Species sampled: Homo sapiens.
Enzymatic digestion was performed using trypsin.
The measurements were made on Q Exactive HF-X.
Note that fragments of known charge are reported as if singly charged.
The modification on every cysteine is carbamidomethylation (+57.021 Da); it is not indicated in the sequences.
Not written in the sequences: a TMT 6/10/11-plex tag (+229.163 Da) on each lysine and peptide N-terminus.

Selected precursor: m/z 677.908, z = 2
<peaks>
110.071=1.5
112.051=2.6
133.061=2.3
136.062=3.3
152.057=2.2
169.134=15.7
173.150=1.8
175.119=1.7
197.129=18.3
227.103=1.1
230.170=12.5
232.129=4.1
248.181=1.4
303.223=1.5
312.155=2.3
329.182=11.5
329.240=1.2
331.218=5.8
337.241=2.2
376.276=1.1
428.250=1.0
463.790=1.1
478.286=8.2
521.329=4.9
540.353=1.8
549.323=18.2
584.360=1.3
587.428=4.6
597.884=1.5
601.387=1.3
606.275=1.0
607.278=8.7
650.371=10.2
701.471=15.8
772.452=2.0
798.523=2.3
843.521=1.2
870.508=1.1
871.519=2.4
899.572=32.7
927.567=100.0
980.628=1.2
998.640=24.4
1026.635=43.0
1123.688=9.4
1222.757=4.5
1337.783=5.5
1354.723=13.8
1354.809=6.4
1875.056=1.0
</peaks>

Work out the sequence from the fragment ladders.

Since the precursor at m/z 677.908 has charge 2+, its neutral mass is 1353.801 Da.

y ions in order from the C-terminus, measured from water plus a proton (19.018):
y1 133.061: +114.043 = N
y2 232.129: +99.068 = V
y3 329.182: +97.053 = P
y4 428.250: +99.068 = V
Last y -> MH+ (whole peptide): 926.56 = an unresolved gap

For the b series, read from the N-terminus and start from a proton (1.007):
b1 587.428: +586.421 = K(+229.16) with the terminal +229.16
b2 701.471: +114.043 = N
b3 798.523: +97.052 = P
b4 927.567: +129.044 = E
b5 1026.635: +99.068 = V
b6 1123.688: +97.053 = P
b7 1222.757: +99.069 = V
Difference between MH+ less water and the last b ion: 114.04 = N

The spectrum is assigned to KNPEVPVN, calculated mass 1353.802 Da.

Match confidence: 99%
Peak assignments: 133.061 -> y1, 169.134 -> int VP-CO, 197.129 -> int VP, 227.103 -> int PE, 230.170 -> tag ion, 232.129 -> y2, 312.155 -> y3-NH3, 329.182 -> y3, 428.250 -> y4, 587.428 -> b1, 701.471 -> b2, 798.523 -> b3, 899.572 -> a4, 927.567 -> b4, 998.640 -> a5, 1026.635 -> b5, 1123.688 -> b6, 1222.757 -> b7, 1354.809 -> precursor